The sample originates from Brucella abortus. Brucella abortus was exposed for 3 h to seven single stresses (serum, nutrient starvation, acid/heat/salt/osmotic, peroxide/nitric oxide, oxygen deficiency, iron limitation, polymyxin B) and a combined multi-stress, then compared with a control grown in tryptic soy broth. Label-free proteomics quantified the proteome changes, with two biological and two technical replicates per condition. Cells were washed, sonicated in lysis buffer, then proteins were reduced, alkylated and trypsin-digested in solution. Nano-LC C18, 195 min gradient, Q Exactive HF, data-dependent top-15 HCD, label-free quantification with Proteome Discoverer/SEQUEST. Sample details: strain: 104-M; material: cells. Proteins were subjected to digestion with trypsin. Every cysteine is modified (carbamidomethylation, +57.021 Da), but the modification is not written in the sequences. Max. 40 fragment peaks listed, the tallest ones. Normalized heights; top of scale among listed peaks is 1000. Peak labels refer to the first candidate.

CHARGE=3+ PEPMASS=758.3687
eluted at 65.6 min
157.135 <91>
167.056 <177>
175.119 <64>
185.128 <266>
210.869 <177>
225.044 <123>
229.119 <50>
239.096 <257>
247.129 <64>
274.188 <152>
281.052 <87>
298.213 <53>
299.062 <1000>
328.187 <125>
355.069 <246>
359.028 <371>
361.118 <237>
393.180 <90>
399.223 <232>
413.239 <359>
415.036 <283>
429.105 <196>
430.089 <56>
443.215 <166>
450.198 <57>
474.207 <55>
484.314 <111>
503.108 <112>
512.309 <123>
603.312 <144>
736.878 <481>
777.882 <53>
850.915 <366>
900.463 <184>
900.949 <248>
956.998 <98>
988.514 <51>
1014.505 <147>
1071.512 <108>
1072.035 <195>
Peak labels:
175.119	y1 +R
274.188	y2 +V
603.312	y5 +AEE
988.514	y8 +EQK
850.915	y14^2+
900.463	y15^2+ +V
956.998	y16^2+ +L
1014.505	y17^2+ +D
1071.512	y18^2+ +N
361.118	b3 +MND
474.207	b4 +L
328.187	internal DLV
Interpretation: MNDLVFIAFPDEQKAEEVR and a sodium ion in place of a proton (+21.982 Da), position not fixed by the fragments
Probability: 90%
Protein: DUF1269 domain-containing protein (BruAb2_0845, Q577E7); Residues: 1-19; Protein's organism: Brucella abortus